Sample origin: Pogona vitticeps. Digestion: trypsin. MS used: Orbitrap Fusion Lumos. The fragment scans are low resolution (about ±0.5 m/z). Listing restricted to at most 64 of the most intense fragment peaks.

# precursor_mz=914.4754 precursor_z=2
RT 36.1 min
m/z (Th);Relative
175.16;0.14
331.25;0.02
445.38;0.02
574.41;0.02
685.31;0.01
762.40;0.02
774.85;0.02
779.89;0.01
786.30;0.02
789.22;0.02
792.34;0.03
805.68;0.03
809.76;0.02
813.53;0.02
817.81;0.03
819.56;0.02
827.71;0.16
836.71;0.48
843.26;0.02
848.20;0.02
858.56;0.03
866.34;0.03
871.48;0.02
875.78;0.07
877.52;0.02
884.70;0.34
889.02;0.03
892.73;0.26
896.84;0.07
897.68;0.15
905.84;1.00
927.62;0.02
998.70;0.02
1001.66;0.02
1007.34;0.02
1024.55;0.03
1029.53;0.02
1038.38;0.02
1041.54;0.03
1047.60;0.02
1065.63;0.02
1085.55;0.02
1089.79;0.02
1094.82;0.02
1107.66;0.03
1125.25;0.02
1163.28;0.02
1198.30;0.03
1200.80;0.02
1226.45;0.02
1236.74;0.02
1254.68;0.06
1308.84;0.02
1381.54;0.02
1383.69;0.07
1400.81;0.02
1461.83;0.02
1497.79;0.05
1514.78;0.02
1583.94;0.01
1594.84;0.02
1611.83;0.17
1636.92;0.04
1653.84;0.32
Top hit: RLNQIGVENTEENRR
Assignment confidence: 99%
Modifications: none
Source protein: Fructose-bisphosphate aldolase (ALDOC, A0ABM5ENT0)
Position in protein: 43-57
Measured neutral mass: 1826.936 Da
Stretches of unproven order: L2-N9, T10-E11
Peak annotations:
- 905.84: p-H2O^2
- 836.71: y14^2
- 1653.84: b14
- 827.71: b14^2 or y14-H2O^2
- 175.16: y1
- 1383.69: b12
- 1254.68: b11
- 1497.79: b13
- 1636.92: b14-NH3
- 1107.66: b10-H2O
- 1024.55: b9
- 445.38: y3
- 1029.53: y8-H2O
- 331.25: y2